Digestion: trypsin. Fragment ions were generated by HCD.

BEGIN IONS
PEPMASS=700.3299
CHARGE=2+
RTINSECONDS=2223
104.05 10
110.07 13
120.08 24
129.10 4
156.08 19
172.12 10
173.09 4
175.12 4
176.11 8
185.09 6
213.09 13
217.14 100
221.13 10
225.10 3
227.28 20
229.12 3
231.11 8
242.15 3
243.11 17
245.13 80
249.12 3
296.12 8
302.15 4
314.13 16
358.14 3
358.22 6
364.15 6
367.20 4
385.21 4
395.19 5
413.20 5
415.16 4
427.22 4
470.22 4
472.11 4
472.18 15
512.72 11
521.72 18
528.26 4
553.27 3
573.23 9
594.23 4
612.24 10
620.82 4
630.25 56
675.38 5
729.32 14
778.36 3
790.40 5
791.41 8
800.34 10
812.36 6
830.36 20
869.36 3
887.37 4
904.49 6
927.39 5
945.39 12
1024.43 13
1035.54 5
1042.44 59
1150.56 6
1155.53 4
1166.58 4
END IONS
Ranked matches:
#1 MLLPDTVGTGGDSH (confidence 0.99)
Calculated monoisotopic mass: 1398.6449 Da | Precursor mass error: +0.2 ppm | Explained intensity: 74% | Precursor neutral mass: 1398.645 Da | Peptide ends: one end was not made by the enzyme | Stretches of unproven order: M1-L2
Peak assignments:
104.05: imm. M
110.07: imm. H
156.08: y1
185.09: int(PD-CO)
213.09: int(PD)
217.14: a2
225.10: y2-H2O
243.11: y2
245.13: b2
296.12: int(PDT-H2O)
314.13: int(PDT)
358.14: y3
358.22: b3
413.20: int(PDTV)
415.16: y4
427.22: int(LPDT)
470.22: int(PDTVG)
472.18: y5
512.72: y11-H2O²⁺
521.72: y11²⁺
573.23: y6
612.24: y7-H2O
630.25: y7
729.32: y8
812.36: y9-H2O
830.36: y9
927.39: y10-H2O
945.39: y10
1024.43: y11-H2O
1042.44: y11
1155.53: y12